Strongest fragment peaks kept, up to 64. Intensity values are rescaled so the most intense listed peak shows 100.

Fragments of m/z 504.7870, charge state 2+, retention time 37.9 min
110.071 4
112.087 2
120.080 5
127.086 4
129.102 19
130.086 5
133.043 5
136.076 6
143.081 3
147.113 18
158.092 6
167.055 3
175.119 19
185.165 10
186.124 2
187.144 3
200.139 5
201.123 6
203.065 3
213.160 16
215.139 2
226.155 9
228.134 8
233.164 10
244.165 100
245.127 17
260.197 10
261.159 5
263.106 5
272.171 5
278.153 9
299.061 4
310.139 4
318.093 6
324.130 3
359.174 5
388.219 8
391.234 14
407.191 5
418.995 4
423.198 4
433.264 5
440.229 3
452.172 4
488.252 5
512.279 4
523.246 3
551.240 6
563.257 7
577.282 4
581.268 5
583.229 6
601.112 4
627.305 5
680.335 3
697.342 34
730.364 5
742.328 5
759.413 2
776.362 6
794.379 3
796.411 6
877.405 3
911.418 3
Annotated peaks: {"y6": 697.342, "y1-H2O": 129.102, "y1": 147.113, "b2": 213.160, "a2": 185.165, "y7": 796.411, "y1-NH3": 130.086, "C(cam) immonium": 133.043, "H immonium": 110.071}
Assignment: VLVPC(+57.02)GHVK
Chance of being right: 90%
PTMs: carbamidomethylation on C5
Explained intensity: 23%
Bond coverage: 3 of 8
Order not fixed by the main ion series: V1-L2, P4-V8

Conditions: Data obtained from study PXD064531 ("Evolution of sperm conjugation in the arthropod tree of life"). Peptides were generated by digestion with trypsin. For these measurements the instrument was Orbitrap Fusion Lumos.